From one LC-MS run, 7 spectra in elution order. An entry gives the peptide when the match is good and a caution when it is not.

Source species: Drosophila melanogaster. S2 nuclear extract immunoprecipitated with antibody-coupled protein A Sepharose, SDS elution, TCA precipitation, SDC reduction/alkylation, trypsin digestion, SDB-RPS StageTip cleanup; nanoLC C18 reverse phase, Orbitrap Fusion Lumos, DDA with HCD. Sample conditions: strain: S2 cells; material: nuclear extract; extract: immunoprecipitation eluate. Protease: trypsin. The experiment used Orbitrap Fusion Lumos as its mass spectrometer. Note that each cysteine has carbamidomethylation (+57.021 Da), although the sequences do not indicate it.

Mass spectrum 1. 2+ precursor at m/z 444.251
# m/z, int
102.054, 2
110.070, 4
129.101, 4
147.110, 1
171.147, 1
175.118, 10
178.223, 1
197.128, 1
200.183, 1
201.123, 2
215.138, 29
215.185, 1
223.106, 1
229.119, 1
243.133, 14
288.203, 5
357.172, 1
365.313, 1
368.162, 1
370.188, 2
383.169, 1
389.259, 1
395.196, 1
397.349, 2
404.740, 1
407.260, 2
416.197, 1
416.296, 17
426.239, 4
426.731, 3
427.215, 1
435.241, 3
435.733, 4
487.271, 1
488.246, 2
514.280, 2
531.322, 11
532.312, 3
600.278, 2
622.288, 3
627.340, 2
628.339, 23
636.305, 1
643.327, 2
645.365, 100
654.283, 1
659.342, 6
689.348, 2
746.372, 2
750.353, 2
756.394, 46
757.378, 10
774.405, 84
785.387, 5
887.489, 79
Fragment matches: y5 (645.365); y6 (774.405); p (887.489); y6-18 (756.394); a2 (215.138); y5-17 (628.339); y3 (416.296); b2 (243.133); y4 (531.322); y1 (175.118); y6-17 (757.378); y2 (288.203); p-17^2+ (435.733); p-18^2+ (435.241); E immonium (102.054); b3 (357.172)
Sequences that fit:
1. LENDKLR, 99%
Molecular formula: C37H66N12O13 | Explained intensity: 85%

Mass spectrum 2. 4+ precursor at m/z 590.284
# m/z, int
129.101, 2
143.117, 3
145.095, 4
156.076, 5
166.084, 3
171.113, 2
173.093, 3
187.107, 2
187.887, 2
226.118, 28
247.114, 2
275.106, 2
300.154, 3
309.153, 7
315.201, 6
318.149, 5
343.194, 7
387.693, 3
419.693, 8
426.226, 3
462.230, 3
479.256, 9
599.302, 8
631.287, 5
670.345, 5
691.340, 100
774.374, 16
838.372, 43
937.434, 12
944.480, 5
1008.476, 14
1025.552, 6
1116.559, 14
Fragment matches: y5 (599.302); b12^2+ (631.287); y6 (670.345); y5^2+ (300.154); y1-18 (129.101); y3^2+ (187.107)
Sequences that fit:
1. KSAEKPTDAAM(ox)DVDNVAPEEPK, 60%
2. something else, 40%

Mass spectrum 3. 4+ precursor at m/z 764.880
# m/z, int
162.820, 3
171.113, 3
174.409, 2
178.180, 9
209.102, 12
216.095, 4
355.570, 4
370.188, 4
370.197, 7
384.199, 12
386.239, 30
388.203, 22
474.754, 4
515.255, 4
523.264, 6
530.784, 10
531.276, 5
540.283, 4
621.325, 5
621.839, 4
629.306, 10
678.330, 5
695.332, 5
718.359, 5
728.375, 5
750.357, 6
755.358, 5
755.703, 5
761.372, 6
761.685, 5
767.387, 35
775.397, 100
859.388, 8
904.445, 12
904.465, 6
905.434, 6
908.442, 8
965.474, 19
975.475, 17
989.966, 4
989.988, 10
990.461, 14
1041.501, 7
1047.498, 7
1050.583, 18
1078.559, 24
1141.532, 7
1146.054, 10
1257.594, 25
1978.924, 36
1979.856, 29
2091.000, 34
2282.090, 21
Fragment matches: y7 (775.397); y18 (1978.924); b7 (767.387); y4 (386.239); y12 (1257.594); b10 (1078.559); y7^2+ (388.203); b21 (2282.090); b9 (965.474); y9 (975.475); b7^2+ (384.199); b2 (209.102); y8 (904.445); b10-18^2+ (530.784); y12^2+ (629.306); y17^2+ (908.442); b19^2+ (1041.501); b5 (523.264); b7-17 (750.357); b21^3+ (761.372); b20^3+ (718.359); b11^2+ (621.325); b13^2+ (728.375); b10-17^2+ (531.276); y18^2+ (989.966); y10-17^2+ (515.255)
Sequences that fit:
1. HAGKEPFPTIYVDTKDPNAAEPYEPAAK, 90%
Molecular formula: C139H206N34O44 | Explained intensity: 67% | Protein's organism: Drosophila melanogaster

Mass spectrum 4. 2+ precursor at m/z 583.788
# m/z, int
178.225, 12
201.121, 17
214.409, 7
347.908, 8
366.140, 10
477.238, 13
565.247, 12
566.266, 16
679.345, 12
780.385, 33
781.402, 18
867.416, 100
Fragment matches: y7 (867.416); y6 (780.385); y4 (566.266); int(TIDF) (477.238); y5 (679.345)
Sequences that fit:
1. ADISTIDFER, 90%
Molecular formula: C50H79N13O19 | Explained intensity: 67% | Protein's organism: Drosophila melanogaster

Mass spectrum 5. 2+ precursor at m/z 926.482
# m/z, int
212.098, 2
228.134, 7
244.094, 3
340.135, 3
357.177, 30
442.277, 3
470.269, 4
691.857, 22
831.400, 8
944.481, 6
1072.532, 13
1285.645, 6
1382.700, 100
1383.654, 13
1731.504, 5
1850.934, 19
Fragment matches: y12 (1382.700); b3 (357.177); y12^2+ (691.857); y9 (1072.532); y7 (831.400); b2 (228.134); y11 (1285.645); y8 (944.481); b4 (470.269); int(NE) (244.094)
Sequences that fit:
1. INEIPNVQINAEEVNR, 90%
Molecular formula: C78H130N24O28 | Explained intensity: 82% | Protein's organism: Drosophila melanogaster

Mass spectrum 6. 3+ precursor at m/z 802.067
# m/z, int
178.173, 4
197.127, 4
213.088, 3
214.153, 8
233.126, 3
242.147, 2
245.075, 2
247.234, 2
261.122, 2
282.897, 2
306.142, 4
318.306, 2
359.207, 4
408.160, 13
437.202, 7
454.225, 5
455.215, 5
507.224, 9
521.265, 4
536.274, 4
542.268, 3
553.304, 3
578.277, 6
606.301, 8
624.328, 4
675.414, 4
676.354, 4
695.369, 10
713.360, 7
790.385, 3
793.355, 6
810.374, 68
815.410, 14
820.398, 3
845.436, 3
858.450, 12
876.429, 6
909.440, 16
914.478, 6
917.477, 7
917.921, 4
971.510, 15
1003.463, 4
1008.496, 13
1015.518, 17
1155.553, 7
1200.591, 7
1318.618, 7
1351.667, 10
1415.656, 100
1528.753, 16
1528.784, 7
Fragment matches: y12 (1415.656); y7 (810.374); y8 (909.440); y13 (1528.753); b9-18 (971.510); int(PYM(ox)) (408.160); y9 (1008.496); b8-18 (858.450); y12-64 (1351.667); b7-18 (695.369); int(PYM(ox)V) (507.224); a2 (214.153); y10 (1155.553); y11 (1318.618); y7-17 (793.355); b8 (876.429); y10^2+ (578.277); b4-17 (455.215); b4-18 (454.225); b6-18 (624.328); int(VP) (197.127); int(AAY) (306.142); int(PY-28) (233.126); b5-18 (553.304); int(PY) (261.122); b2 (242.147)
Sequences that fit:
1. QIETVAAYLPYM(ox)VVPGNHEEK, 90%
Molecular formula: C108H166N26O34S | Explained intensity: 72% | Protein's organism: Drosophila melanogaster

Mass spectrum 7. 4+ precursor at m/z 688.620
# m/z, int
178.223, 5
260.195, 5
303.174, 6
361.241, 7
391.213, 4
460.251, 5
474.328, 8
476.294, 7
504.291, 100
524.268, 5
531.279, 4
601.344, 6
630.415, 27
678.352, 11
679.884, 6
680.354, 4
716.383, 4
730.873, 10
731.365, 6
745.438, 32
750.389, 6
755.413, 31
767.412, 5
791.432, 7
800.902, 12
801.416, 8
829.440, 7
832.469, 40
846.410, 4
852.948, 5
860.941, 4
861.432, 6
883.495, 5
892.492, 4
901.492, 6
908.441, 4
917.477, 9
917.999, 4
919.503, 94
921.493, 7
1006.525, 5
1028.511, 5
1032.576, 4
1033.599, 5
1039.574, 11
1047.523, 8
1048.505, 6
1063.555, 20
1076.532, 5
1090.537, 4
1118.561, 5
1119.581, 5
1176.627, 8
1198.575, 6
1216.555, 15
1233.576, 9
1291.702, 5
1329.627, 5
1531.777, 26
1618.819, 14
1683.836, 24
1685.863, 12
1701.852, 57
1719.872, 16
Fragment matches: b4 (504.291); y9 (919.503); b16-18 (1701.852); y8 (832.469); y7 (745.438); b7 (755.413); y6 (630.415); b14 (1531.777); b16 (1719.872); b11-17 (1216.555); b15 (1618.819); b15-18^2+ (800.902); b13^2+ (730.873); y18^2+ (917.477); b11 (1233.576); b15-17^2+ (801.416); y4 (474.328); b9 (1047.523); a4 (476.294); y3 (361.241); b5 (601.344); y9-18 (901.492); b9^2+ (524.268); y2 (260.195); y13 (1291.702); b10 (1118.561); y9^2+ (460.251); b3 (391.213); y10 (1032.576)
Sequences that fit:
1. RYALPPGYEADKVASTLSSDGVLTIK, 99%
Molecular formula: C123H199N31O40 | Explained intensity: 71% | Protein's organism: Drosophila melanogaster